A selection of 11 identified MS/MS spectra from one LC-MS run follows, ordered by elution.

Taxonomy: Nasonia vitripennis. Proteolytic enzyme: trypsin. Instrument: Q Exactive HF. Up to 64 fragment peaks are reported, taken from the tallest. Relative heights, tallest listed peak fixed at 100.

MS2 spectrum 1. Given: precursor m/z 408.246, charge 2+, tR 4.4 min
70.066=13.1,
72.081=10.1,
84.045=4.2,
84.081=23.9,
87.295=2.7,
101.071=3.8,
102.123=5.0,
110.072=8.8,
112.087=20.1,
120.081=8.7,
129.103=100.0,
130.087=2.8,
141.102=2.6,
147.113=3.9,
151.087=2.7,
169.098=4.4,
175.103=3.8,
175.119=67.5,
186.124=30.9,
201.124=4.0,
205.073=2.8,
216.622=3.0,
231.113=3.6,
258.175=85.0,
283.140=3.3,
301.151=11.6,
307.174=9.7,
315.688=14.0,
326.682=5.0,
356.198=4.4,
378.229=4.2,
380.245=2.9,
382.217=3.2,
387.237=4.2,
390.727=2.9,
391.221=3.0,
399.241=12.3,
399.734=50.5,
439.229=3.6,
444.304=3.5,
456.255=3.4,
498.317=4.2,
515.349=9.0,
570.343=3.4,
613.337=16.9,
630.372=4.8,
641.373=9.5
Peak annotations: 84.08 imm. K-NH3, 112.09 imm. R-NH3, 169.10 b2-NH3, 175.12 y1, 186.12 b2, 258.18 y4++, 283.14 b3-H2O, 301.15 b3, 307.17 y5-NH3++, 315.69 y5++, 399.24 prec-H2O++, 399.73 prec-NH3++, 444.30 y3, 456.26 internal DALR, 498.32 y4-NH3, 515.35 y4, 613.34 y5-NH3, 630.37 y5, 641.37 b6
Best match: GKDALRR - 85% or something unlisted - 15%
Cleavages seen: 4 of 6 | Organism: Nasonia vitripennis

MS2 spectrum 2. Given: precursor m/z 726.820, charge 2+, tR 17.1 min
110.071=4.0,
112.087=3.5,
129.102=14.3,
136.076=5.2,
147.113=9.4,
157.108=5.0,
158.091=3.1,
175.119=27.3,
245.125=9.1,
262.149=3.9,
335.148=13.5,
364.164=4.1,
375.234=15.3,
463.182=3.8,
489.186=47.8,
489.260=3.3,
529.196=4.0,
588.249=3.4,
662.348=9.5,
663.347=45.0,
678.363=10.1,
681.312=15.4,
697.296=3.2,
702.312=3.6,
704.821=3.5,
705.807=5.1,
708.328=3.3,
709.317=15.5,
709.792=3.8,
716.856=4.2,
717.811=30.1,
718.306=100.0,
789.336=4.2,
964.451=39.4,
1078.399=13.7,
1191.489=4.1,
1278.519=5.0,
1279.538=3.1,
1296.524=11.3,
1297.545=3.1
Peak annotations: 112.09 imm. R-NH3, 157.11 y1-H2O, 158.09 y1-NH3, 175.12 y1, 245.13 y2-NH3, 262.15 y2, 375.23 y3, 489.19 b4, 588.25 b5, 717.81 prec-H2O++, 718.31 prec-NH3++, 789.34 b7, 964.45 y8, 1078.40 b9, 1191.49 b10, 1278.52 b11, 1296.52 y11
Best match: RGC[Carbamidomethyl]DVNSC[Carbamidomethyl]EISR - 99%
Cleavages seen: 7 of 11 | Organism: Nasonia vitripennis

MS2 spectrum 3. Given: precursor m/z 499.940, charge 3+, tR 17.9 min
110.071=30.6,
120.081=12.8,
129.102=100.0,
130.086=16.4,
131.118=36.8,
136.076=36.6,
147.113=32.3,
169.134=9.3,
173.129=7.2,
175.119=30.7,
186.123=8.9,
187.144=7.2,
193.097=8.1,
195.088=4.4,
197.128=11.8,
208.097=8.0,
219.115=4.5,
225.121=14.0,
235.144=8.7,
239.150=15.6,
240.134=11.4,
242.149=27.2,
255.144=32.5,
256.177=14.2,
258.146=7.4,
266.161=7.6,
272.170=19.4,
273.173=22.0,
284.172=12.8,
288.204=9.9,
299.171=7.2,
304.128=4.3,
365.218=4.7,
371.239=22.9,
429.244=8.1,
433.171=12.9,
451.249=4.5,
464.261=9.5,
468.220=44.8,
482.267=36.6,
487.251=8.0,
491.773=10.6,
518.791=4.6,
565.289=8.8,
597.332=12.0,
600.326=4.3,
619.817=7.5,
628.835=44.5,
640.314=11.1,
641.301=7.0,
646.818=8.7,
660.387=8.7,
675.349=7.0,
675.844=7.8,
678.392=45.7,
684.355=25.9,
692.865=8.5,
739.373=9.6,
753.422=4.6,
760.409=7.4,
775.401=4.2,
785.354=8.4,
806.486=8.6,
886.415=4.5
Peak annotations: 110.07 imm. H, 129.10 y1-H2O, 130.09 y1-NH3, 136.08 imm. Y, 147.11 y1, 225.12 b2-NH3, 242.15 b2, 266.16 y2-H2O, 284.17 y2, 299.17 b3, 464.26 y4-H2O, 482.27 y4, 518.79 y9++, 600.33 y10++, 628.84 y11++, 660.39 y6-H2O, 678.39 y6, 684.36 y12-NH3++, 692.87 y12++, 806.49 y7
Best match: LQGYTEKPVPTHK - 99%
Cleavages seen: 9 of 12 | Organism: Nasonia vitripennis

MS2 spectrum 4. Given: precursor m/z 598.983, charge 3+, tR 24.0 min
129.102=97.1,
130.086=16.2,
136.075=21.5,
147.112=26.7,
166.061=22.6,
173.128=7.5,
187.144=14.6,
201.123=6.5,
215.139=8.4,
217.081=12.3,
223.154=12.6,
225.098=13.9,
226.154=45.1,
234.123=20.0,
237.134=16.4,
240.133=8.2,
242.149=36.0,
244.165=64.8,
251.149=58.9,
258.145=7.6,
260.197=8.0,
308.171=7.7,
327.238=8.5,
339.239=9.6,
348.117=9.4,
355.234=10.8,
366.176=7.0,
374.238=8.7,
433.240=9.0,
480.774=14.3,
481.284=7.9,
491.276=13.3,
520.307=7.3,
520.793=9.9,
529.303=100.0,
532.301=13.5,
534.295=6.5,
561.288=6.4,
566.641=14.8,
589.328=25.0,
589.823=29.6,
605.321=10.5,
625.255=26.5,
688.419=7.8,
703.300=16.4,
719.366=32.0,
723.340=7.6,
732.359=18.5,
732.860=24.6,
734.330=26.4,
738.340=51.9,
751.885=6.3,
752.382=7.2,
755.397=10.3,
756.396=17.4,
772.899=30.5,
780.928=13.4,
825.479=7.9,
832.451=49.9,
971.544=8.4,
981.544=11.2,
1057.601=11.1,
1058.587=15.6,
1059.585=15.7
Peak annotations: 129.10 y1-H2O, 130.09 y1-NH3, 147.11 y1, 223.15 a2, 251.15 b2, 258.15 y2-NH3, 308.17 b3, 339.24 internal PKI, 433.24 y4, 480.77 y9++, 520.79 y10-NH3++, 529.30 y10++, 561.29 y16+++, 605.32 y6, 719.37 y7, 738.34 b7, 751.89 b15-H2O++, 752.38 b15-NH3++, 772.90 y15++, 832.45 y8, 1057.60 y10
Best match: LHGSIDDPKINATTGQK - 99%
Cleavages seen: 10 of 16 | Organism: Nasonia vitripennis
Likely also present: HSEIQQVNLK, 2+, precursor 598.32. Ions: 225.10 b2, 260.20 y2, 374.24 y3, 723.34 b6, 971.54 y8, 1058.59 y9

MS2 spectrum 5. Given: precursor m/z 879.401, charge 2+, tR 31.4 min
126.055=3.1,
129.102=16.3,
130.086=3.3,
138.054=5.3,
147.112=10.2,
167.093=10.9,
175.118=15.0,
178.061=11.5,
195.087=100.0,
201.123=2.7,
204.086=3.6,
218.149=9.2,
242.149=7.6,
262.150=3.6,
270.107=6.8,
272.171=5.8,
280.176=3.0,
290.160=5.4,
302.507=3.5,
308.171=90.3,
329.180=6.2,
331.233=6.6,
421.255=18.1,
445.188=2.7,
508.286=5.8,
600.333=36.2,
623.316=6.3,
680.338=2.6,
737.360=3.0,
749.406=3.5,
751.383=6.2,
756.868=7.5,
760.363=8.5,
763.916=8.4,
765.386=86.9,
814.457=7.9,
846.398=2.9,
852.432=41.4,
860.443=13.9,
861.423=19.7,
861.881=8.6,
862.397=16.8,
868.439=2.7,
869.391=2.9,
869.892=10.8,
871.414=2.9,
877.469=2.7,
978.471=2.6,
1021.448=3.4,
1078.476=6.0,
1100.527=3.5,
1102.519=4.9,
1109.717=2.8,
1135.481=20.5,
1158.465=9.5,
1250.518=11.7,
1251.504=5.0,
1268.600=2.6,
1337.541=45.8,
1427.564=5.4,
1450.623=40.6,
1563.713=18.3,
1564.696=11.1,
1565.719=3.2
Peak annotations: 129.10 y1-H2O, 130.09 y1-NH3, 147.11 y1, 167.09 a2, 195.09 b2, 201.12 y2-NH3, 218.15 y2, 270.11 internal PGD, 280.18 a3, 290.16 b3-H2O, 308.17 b3, 331.23 y3, 421.26 b4, 508.29 b5, 600.33 y6, 623.32 b6, 680.34 b7, 737.36 b8, 760.36 y7, 1021.45 y9, 1135.48 y11, 1158.47 b11, 1250.52 y12, 1337.54 y13, 1427.56 b14, 1450.62 y14, 1563.71 y15
Best match: GHIISDGGC[Carbamidomethyl]TC[Carbamidomethyl]PGDIAK - 99%
Cleavages seen: 12 of 16 | Organism: Nasonia vitripennis

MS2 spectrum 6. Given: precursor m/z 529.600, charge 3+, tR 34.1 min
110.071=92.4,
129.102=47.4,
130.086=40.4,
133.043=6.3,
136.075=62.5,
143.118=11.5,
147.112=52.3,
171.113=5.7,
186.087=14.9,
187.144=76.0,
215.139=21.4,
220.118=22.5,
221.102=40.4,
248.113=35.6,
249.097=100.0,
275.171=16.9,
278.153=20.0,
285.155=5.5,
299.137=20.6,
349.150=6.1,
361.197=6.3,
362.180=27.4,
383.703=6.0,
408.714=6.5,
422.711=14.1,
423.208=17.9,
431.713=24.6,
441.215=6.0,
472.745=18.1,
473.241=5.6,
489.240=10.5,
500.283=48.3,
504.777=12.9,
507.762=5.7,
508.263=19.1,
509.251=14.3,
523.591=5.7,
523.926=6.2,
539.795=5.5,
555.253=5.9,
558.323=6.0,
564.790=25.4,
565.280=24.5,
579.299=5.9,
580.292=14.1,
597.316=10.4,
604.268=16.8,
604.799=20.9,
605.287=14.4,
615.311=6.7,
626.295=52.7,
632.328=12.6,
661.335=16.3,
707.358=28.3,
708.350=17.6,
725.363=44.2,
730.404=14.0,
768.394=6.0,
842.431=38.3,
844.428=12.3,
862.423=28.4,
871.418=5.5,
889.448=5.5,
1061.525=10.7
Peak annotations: 110.07 imm. H, 129.10 y1-H2O, 130.09 y1-NH3, 136.08 imm. Y, 143.12 internal VA-CO, 147.11 y1, 171.11 internal VA, 186.09 internal AN, 248.11 b2-H2O, 249.10 b2-NH3, 278.15 y2, 285.16 internal VAN, 349.15 internal ANY, 361.20 b3-H2O, 362.18 b3-NH3, 422.71 b7-H2O++, 423.21 b7-NH3++, 431.71 b7++, 441.22 y3, 472.75 b8-NH3++, 507.76 b9-H2O++, 508.26 b4-H2O, 509.25 b4-NH3, 523.59 prec-H2O+++, 523.93 prec-NH3+++, 555.25 y4, 564.79 b10-H2O++, 565.28 b10-NH3++, 579.30 b5-H2O, 580.29 b5-NH3, 597.32 b5, 604.80 y10++, 626.30 y5, 661.34 y11++, 707.36 b6-H2O, 708.35 b6-NH3, 725.36 b6, 844.43 b7-H2O, 862.42 b7, 1061.53 y9
Best match: QHIFAQHVANYMK - 99%
Cleavages seen: 11 of 12 | Organism: Nasonia vitripennis

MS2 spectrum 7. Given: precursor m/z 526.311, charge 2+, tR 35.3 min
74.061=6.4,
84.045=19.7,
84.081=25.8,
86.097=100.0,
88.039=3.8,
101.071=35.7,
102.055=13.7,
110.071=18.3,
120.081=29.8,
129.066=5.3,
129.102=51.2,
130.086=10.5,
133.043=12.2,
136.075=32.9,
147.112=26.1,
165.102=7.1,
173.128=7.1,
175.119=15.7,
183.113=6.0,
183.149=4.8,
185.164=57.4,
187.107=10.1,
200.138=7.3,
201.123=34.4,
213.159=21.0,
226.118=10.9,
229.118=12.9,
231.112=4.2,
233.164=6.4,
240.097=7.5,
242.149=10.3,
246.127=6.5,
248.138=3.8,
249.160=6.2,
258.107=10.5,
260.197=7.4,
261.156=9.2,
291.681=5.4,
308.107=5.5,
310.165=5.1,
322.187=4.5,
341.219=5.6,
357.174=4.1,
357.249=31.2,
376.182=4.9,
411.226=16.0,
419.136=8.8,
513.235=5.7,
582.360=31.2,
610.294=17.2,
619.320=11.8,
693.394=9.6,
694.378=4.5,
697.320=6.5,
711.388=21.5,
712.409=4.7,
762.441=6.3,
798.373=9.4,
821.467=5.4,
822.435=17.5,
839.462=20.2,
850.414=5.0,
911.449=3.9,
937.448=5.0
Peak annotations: 84.05 imm. E-H2O, 84.08 imm. K-NH3, 86.10 imm. L/I, 101.07 imm. Q, 102.06 imm. E, 129.10 y1-H2O, 130.09 y1-NH3, 147.11 y1, 185.16 a2, 213.16 b2, 260.20 y2, 291.68 y5++, 341.22 b3, 357.25 y3, 411.23 y7-H2O++, 582.36 y5, 693.39 y6-H2O, 694.38 y6-NH3, 822.44 y7-NH3, 839.46 y7
Best match: VLQEPQPLK - 99%
Cleavages seen: 6 of 8
Likely also present: VEQFC[Carbamidomethyl]LTSPHDNK, 3+, precursor 525.58. Ions: 229.12 b2, 261.16 y2, 357.17 b3, 376.18 y3, 610.29 y5, 697.32 y6, 798.37 y7

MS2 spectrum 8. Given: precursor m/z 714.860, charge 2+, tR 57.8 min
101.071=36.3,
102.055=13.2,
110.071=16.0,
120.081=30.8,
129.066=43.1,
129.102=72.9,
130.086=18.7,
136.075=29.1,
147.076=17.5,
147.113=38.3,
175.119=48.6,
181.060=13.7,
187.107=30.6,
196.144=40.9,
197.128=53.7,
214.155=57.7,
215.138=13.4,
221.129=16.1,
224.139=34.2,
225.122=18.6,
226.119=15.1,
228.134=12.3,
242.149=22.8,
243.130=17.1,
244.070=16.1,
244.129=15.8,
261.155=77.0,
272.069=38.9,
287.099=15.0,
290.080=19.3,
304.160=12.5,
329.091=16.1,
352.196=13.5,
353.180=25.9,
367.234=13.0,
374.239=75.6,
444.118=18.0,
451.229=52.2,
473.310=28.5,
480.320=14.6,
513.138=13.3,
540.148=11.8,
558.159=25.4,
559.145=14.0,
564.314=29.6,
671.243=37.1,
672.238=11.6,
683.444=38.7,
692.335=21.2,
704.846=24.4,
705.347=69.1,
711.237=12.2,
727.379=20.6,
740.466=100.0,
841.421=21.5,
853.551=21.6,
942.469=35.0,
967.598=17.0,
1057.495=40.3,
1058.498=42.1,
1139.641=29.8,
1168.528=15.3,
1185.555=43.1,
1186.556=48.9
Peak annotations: 102.06 a1, 129.10 y1-H2O, 130.09 y1-NH3, 147.11 y1, 244.13 y2-NH3, 261.16 y2, 272.07 b2-H2O, 287.10 internal GDN, 290.08 b2, 329.09 b3-H2O, 367.23 internal GPLV, 374.24 y3, 444.12 b4-H2O, 473.31 y4, 558.16 b5-H2O, 559.15 b5-NH3, 671.24 b6-H2O, 683.44 y6, 740.47 y7, 853.55 y8, 967.60 y9, 1139.64 y11
Best match: EC[Carbamidomethyl]GDNLGPLVINK - 99%
Cleavages seen: 9 of 12 | Organism: Nasonia vitripennis
Likely also present: QLQDTNYIFER, 2+, precursor 713.85. Ions: 175.12 y1, 242.15 b2, 304.16 y2, 451.23 y3, 564.31 y4, 727.38 y5, 841.42 y6, 942.47 y7, 1057.50 y8, 1185.56 y9

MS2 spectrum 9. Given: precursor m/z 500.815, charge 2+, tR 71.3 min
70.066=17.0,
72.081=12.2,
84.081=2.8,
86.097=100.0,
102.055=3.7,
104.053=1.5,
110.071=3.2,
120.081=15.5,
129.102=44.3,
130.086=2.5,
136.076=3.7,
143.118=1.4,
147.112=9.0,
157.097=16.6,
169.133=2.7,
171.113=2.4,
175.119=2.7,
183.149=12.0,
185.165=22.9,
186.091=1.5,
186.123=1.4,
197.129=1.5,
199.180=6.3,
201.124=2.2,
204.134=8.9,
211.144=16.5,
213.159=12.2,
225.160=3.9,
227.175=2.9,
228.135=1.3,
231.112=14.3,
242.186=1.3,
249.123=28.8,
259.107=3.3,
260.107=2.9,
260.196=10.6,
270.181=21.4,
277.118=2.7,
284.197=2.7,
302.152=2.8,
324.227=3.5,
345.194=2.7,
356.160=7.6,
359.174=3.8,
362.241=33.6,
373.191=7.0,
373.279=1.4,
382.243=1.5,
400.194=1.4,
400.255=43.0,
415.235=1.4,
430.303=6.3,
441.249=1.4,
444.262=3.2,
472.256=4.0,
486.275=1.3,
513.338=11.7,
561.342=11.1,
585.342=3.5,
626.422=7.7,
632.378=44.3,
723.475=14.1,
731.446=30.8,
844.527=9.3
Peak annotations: 72.08 imm. V, 84.08 imm. K-NH3, 86.10 imm. L/I, 104.05 imm. M, 129.10 a2, 130.09 y1-NH3, 143.12 internal VA-CO, 147.11 y1, 157.10 b2, 171.11 internal VA, 185.17 internal VI-CO, 199.18 internal IL-CO, 213.16 internal VI, 227.18 internal IL, 242.19 a3, 260.11 internal AMG, 260.20 y2, 270.18 b3, 284.20 internal IVA, 302.15 internal VAM, 359.17 internal VAMG, 373.19 internal AMGI, 373.28 y3, 415.24 internal IVAM, 430.30 y4, 561.34 y5, 632.38 y6, 731.45 y7, 844.53 y8
Best match: GVIVAMGILK - 99%
Cleavages seen: 8 of 9
Likely also present: EFPLIPVGK, 2+, precursor 500.30. Ions: 204.13 y2, 277.12 b2, 400.26 y4, 513.34 y5, 626.42 y6, 723.48 y7

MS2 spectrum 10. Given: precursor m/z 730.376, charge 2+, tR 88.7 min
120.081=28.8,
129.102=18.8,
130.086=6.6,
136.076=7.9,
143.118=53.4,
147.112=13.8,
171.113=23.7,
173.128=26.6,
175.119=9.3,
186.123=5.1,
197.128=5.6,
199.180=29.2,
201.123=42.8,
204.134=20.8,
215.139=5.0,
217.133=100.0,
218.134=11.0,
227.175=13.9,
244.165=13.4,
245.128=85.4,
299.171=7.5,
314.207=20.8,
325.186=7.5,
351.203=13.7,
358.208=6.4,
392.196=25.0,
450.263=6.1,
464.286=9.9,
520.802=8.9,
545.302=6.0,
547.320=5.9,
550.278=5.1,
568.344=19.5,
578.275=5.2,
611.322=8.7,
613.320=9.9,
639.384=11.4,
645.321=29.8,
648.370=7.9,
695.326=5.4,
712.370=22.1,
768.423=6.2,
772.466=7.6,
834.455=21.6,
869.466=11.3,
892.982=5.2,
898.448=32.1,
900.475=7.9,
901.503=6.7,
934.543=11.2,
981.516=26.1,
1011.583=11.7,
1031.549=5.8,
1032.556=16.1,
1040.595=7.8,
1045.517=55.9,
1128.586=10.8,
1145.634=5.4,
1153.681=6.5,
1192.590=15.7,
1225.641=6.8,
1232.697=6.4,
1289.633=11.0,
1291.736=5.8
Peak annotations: 120.08 imm. F, 129.10 y1-H2O, 130.09 y1-NH3, 143.12 a2, 147.11 y1, 171.11 b2, 186.12 y2-H2O, 204.13 y2, 351.20 y3, 392.20 internal PFF, 464.29 y4, 547.32 y5-CH4SO, 578.28 internal PFFW, 611.32 y5, 613.32 y10-CH4SO++, 645.32 y10++, 648.37 y6-CH4SO, 712.37 y6, 834.46 y7-CH4SO, 898.45 y7, 981.52 y8-CH4SO, 1045.52 y8, 1128.59 y9-CH4SO, 1192.59 y9, 1225.64 y10-CH4SO, 1289.63 y10
Best match: AVPFFWTM[Oxidation]LFGK - 99%
Cleavages seen: 10 of 11 | Organism: Nasonia vitripennis

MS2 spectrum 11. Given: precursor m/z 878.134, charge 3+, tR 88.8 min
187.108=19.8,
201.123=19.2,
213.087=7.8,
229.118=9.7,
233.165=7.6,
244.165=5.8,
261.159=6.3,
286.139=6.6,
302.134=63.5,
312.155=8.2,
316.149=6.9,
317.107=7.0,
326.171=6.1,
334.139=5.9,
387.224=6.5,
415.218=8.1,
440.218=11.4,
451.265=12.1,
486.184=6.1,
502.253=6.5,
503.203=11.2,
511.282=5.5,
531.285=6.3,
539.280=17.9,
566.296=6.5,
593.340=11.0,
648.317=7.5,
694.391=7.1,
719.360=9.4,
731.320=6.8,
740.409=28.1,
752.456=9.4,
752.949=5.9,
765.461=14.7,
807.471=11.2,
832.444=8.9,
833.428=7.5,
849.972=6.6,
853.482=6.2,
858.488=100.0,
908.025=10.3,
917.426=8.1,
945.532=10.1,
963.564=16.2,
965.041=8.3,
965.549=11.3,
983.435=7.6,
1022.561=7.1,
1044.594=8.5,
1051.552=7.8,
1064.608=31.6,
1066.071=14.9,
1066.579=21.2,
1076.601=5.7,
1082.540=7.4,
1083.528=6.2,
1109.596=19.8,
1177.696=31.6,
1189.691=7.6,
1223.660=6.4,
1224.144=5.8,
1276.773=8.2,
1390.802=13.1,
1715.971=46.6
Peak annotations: 187.11 b2, 201.12 internal LS, 213.09 internal PD, 229.12 internal DL, 302.13 b3, 312.16 internal VPD, 316.15 internal DLS, 317.11 internal SDN, 326.17 internal PDI, 387.22 a4, 415.22 b4, 440.22 internal PDIN, 451.27 y3, 502.25 b5, 539.28 internal PDINV, 566.30 y4, 694.39 y5, 752.46 y13++, 807.47 y6, 849.97 y15-NH3++, 858.49 y15++, 908.03 y16++, 917.43 b9, 963.56 y8, 965.04 y17++, 965.55 y17++ isotope, 1022.56 y18++, 1064.61 y9, 1066.07 y19++, 1066.58 y19++ isotope, 1109.60 y20++, 1177.70 y10, 1223.66 y22++, 1276.77 y11, 1390.80 y12, 1715.97 y15
Best match: SVDLSSDNVPDINVITGVLKDYLR - 99%
Cleavages seen: 18 of 23